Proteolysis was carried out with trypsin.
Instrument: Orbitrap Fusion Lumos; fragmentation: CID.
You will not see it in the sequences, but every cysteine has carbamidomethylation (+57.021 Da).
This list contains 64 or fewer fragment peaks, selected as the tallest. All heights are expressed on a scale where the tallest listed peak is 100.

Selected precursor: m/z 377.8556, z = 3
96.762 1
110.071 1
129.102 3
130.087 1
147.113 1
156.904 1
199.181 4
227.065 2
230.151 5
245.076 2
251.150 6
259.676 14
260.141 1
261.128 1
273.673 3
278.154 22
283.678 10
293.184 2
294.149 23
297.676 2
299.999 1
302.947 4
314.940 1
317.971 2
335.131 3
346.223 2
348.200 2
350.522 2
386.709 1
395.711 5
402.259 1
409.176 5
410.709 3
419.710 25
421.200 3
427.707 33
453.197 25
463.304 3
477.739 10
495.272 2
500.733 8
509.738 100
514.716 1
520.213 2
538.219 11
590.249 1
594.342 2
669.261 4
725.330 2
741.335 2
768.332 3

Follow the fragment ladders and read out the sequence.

The precursor sits at m/z 377.8556 with charge 3+, so the neutral mass is 1130.545 Da.

The y series goes from the C-terminus, and its starting value is water plus a proton (19.018):
y1 147.113: +128.095 = K
y2 294.149: +147.036 = M(+15.99)
y3 409.176: +115.027 = D
y4 538.219: +129.043 = E
y5 669.261: +131.042 = M
y6 768.332: +99.071 = V
Mass difference, last y ion to MH+: 363.22 = a stretch that the mass alone does not identify

b ladder as read from the N-terminus, with a proton (1.007) as the base:
b 463.304: +462.297 = a stretch that the mass alone does not identify
b 594.342: +131.038 = M

Reading, N- to C-terminus: [gap 363.22]VMEDM[Oxidation]K (unresolved stretches are given as masses).

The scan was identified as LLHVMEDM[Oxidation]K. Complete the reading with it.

The gap of 363.22 is LLH, calculated 363.227.
The whole peptide comes to 1130.546 Da, against 1130.545 measured.

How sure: secure
Annotation: immonium H 110.071 | y1-H2O 129.102 | y1-NH3 130.087 | y1 147.113 | a2 199.181 | int. ED-H2O 227.065 | y2-CH4SO 230.151 | int. ED 245.076 | int. LH 251.150 | y2 294.149 | b5++ 297.676 | y5++ 335.131 | b3-H2O 346.223 | y3 409.176 | b7-H2O++ 410.709 | b7++ 419.710 | y7-CH4SO++ 421.200 | y7++ 453.197 | b4 463.304 | y8-CH4SO++ 477.739 | y8-H2O++ 500.733 | y8++ 509.738 | y4-H2O 520.213 | y4 538.219 | b5 594.342 | y5 669.261 | y6 768.332